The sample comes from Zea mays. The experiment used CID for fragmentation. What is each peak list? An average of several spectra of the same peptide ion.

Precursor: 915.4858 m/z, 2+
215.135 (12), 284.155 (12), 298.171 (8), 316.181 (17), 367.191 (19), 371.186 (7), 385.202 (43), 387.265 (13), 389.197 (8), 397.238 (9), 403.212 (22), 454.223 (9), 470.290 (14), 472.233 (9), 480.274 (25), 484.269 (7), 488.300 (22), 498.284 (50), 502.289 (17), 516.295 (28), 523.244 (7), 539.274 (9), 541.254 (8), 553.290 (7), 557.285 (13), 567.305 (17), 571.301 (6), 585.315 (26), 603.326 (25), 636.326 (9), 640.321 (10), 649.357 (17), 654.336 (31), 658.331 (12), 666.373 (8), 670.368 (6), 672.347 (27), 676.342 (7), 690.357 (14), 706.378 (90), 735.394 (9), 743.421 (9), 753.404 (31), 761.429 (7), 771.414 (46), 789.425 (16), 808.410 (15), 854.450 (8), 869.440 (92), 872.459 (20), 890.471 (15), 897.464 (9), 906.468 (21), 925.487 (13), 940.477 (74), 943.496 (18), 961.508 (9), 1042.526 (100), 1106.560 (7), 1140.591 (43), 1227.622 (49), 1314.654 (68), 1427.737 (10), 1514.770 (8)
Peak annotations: 215.135 [b2]; 298.171 [b3-18]; 316.181 [b3]; 385.202 [b4-18]; 387.265 [y3]; 389.197 [internal TSLS]; 403.212 [b4]; 488.300 [a5]; 498.284 [b5-18]; 502.289 [y4]; 516.295 [b5]; 585.315 [b6-18]; 603.326 [b6]; 649.357 [y5]; 672.347 [b7-18]; 690.357 [b7]; 706.378 [y6]; 761.429 [a8]; 771.414 [b8-18]; 789.425 [b8]; 808.410 [y15^2+]; 869.440 [y7]; 872.459 [b9-18]; 890.471 [b9]; 906.468 [parent-18^2+]; 940.477 [y8]; 943.496 [b10-18]; 961.508 [b10]; 1106.560 [b11-18]; 1140.591 [y10]; 1227.622 [y11]; 1314.654 [y12]; 1427.737 [y13]; 1514.770 [y14]
Possible sequences:
1. TLTSLSSVTAYGFDLVR | confident
Elemental formula: C82H132N20O27 | Monoisotopic mass: 1828.9571 Da | Intensity explained: 68% | Backbone bonds with an ion: 13 of 16 | Order taken from the database: T1-L2, L15-R17